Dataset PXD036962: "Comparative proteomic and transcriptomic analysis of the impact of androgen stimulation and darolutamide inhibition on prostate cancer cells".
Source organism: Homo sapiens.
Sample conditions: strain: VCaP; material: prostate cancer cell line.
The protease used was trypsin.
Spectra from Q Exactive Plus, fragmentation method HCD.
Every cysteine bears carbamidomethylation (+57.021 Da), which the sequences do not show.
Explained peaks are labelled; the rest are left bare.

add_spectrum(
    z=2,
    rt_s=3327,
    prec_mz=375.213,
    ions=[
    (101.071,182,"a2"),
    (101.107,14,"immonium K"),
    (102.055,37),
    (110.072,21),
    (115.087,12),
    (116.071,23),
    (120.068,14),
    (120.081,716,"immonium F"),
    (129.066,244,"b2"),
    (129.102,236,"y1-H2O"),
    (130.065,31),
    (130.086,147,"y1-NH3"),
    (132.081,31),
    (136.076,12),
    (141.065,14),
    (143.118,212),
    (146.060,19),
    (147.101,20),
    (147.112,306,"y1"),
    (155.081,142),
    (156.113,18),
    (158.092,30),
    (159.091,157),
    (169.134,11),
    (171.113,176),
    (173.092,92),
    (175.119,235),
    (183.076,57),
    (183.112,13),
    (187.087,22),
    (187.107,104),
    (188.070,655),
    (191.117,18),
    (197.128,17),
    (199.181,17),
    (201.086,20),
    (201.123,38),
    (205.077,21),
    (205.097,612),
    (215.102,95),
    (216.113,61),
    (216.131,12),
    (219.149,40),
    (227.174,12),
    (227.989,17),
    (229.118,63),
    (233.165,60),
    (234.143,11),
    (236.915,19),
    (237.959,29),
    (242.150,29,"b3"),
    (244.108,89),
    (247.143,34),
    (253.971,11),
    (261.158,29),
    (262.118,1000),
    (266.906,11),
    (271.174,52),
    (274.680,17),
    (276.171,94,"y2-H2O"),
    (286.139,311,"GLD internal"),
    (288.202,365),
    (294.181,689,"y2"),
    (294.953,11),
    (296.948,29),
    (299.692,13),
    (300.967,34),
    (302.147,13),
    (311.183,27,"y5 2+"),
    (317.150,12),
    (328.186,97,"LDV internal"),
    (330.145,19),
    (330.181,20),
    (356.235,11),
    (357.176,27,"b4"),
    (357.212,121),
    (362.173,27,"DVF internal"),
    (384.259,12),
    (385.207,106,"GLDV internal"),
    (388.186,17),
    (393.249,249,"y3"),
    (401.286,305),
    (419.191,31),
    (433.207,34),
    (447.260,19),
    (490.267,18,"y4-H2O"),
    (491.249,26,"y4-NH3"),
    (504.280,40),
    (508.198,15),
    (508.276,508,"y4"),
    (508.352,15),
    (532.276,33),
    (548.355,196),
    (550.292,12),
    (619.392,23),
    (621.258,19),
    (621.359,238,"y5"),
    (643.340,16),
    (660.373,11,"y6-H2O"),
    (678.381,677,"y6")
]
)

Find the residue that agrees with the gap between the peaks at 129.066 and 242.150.
gap=113.084; residue=leucine or isoleucine (L/I); residue mass=113.084

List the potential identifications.
#1 AGLDVFK [firm]

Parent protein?
Inactive N-acetylated-alpha-linked acidic dipeptidase-like protein 2 (NAALADL2, Q58DX5), residues 782 to 788.